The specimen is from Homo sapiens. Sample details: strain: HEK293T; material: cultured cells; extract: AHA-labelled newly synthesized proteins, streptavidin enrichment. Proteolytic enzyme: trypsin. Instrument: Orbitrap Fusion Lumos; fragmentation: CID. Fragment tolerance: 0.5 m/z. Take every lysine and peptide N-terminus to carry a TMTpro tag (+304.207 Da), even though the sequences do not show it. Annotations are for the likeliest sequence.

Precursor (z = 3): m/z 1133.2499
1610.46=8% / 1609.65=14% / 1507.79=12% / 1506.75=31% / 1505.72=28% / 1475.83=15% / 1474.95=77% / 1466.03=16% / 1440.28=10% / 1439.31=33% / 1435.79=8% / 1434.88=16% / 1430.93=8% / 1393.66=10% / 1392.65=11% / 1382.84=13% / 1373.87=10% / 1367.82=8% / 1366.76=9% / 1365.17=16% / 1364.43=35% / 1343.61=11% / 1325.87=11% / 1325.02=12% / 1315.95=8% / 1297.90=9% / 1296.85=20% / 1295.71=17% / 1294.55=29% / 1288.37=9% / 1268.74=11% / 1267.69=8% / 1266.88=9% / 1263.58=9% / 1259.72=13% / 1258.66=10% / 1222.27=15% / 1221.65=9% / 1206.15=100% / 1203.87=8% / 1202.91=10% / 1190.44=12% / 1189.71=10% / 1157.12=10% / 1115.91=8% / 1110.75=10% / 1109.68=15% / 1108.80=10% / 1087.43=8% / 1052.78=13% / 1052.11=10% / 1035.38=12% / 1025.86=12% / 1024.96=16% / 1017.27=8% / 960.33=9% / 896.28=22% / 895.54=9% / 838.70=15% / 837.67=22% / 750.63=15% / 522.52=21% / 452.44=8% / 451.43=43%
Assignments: y1+ (451.43) | y1+ 13C (452.44) | y2+ (522.52) | y4+ (750.63) | b13++ (895.54) | b14++ (960.33) | b16++ (1052.11) | y7+ (1109.68) | y7+ 13C (1110.75) | b18++ (1202.91) | b8+ (1263.58) | b20-H2O++ (1315.95) | b20++ (1325.02) | y9+ (1366.76) | y9+ 13C (1367.82) | b9+ (1392.65) | b9+ 13C (1393.66) | b10+ (1505.72) | b10+ 13C (1506.75)
Suggested sequence: SLQENEEEEIGNLELAWDMLDLAK
Assignment confidence: probable
Molecular formula: C136[13C]14H239N31[15N]4O51S
Precursor error: +0.7 ppm
Cleavages seen: 12 of 23
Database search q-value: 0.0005
Organism: Homo sapiens